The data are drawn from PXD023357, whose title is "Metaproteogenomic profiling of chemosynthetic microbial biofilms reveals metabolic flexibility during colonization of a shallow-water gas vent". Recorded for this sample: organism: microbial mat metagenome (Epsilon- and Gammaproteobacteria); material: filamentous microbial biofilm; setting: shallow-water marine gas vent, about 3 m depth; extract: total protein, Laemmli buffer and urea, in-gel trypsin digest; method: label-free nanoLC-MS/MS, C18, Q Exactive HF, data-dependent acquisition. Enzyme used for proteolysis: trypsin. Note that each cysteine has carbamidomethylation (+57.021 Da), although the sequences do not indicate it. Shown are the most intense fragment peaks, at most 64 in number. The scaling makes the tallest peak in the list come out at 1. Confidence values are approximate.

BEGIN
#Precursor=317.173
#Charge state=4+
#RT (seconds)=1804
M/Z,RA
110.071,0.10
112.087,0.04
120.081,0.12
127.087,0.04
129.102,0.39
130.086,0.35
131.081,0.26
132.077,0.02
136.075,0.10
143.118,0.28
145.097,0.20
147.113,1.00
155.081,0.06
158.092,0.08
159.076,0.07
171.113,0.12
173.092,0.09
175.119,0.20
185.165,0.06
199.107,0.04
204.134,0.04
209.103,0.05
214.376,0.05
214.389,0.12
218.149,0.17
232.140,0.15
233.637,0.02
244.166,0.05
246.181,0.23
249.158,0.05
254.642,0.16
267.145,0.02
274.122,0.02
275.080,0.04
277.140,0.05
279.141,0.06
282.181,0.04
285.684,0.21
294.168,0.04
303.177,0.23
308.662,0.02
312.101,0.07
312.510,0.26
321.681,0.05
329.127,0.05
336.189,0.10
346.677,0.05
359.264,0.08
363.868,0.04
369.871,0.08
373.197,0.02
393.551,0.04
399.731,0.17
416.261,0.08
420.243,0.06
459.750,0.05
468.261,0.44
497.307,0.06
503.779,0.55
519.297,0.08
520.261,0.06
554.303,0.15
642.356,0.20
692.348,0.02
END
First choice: SATAHRPELAGR
Assignment confidence: very strong, 99%
Mods: none
Molecular formula: C52H88N20O17
Theoretical neutral mass: 1264.6636 Da
Intensity explained: 41%
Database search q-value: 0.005
Precursor neutral mass: 1264.663 Da
Cleavage: one end was not made by the enzyme
Order taken from the database: P7-E8
Fragment ions:
110.071	imm(H)
112.087	imm(R-NH3)
131.081	a2
158.092	y1-NH3
159.076	b2
175.119	y1
232.140	y2
303.177	y3
312.510	y8^3
321.681	y6^2
336.189	y9^3
369.871	y10^3
393.551	y11^3
399.731	y7^2
416.261	y4
459.750	y8-NH3^2
468.261	y8^2
503.779	y9^2
520.261	HRPE internal
554.303	y10^2
642.356	y6